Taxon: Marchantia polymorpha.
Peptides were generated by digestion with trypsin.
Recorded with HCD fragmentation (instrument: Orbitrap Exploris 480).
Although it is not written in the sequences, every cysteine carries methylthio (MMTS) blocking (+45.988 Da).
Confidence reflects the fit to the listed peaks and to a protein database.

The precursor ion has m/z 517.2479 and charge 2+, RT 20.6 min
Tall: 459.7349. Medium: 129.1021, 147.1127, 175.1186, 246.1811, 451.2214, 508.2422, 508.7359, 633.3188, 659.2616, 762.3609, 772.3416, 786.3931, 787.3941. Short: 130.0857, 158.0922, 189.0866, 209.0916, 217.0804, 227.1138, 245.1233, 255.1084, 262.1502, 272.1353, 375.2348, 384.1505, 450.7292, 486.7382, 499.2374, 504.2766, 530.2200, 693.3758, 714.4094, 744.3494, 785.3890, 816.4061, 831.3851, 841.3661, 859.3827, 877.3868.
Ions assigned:
y1 175.1186
y2 262.1502
y3 375.2348
y4 504.2766
y5 633.3188
y6 762.3609
y7 2+ 459.7349
b2 272.1353
b4 530.2200
b5 659.2616
b6 772.3416
b7 859.3827
y1-NH3 158.0922
y2-NH3 245.1233
y6-H2O 744.3494
y7-H2O 2+ 450.7292
y7-NH3 2+ 451.2214
b2-NH3 255.1084
b3-NH3 384.1505
b7-H2O 841.3661
a7 831.3851
parent-H2O 2+ 508.2422
parent-NH3 2+ 508.7359
Best candidate: DREEELSR [near certain]
Modified residues: none | Molecular formula: C40H68N14O18 | Monoisotopic mass: 1032.4836 Da | Matched intensity: 67% | Bonds covered: 7 of 7 | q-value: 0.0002 | Neutral mass: 1032.481 Da | Order not fixed by the main ion series: none